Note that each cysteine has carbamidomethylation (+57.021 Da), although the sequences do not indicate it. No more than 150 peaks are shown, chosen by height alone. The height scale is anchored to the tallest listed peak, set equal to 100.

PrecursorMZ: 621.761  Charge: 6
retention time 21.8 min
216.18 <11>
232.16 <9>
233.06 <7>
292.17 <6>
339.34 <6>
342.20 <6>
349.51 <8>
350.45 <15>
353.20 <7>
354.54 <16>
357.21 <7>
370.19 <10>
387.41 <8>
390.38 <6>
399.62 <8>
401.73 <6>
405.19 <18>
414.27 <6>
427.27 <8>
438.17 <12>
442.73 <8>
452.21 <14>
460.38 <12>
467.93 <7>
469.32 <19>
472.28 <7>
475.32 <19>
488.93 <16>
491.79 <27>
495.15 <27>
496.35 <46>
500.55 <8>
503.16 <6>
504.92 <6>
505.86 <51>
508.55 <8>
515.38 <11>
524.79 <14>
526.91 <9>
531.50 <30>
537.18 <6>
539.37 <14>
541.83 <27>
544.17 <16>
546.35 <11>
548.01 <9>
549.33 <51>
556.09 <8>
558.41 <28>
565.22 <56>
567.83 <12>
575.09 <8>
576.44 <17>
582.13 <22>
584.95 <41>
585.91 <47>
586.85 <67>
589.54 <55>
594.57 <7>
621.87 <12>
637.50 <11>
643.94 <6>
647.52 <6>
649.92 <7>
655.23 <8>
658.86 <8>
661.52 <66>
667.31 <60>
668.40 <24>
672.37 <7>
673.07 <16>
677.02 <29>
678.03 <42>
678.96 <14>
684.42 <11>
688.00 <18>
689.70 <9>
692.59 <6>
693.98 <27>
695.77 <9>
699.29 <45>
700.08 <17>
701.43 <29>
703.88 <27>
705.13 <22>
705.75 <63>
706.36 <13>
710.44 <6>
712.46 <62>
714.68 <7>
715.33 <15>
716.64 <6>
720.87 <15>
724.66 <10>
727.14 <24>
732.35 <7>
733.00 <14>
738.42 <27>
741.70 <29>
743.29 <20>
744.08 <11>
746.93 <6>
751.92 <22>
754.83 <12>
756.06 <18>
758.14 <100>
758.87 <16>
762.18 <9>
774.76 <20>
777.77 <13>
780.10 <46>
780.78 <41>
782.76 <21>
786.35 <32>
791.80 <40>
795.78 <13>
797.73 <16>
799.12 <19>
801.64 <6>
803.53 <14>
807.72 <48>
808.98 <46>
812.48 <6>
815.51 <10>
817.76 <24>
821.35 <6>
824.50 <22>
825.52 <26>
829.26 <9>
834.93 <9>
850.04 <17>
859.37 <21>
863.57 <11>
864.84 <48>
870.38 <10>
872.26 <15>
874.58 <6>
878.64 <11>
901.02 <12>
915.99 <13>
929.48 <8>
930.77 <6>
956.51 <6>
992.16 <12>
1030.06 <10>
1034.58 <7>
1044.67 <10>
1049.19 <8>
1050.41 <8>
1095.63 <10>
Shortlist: {"NCETHKDDQLICVNENGGCEQYCSDHTGTKR": "90%"}
Mods: only the fixed ones
Bond coverage: 7 of 30
Protein match: Coagulation factor VII (F7, P08709)
Protein positions: 140-170
Organism: Homo sapiens
Observed mass: 3724.522 Da
Order taken from the database: N1-I11, E15-N16, C19-D25, H26-R31
Marked peaks:
699.29,y6
821.35,y13²⁺
878.64,y15²⁺
585.91,y15³⁺
667.31,y17³⁺
678.03,b11²⁺
758.14,b12²⁺
807.72,b13²⁺

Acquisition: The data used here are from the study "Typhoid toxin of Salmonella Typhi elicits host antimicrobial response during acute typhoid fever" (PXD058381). Sample origin: Homo sapiens. Plasma proteomics of human participants challenged with wild-type toxigenic or toxin-negative Salmonella Typhi, compared with uninfected baseline samples. The study asks which host proteins are released in response to typhoid toxin during bacteraemia. Enzyme: trypsin. Fragmentation by CID; spectra measured on LTQ Orbitrap Elite. The fragment scans are low resolution (about ±0.5 m/z).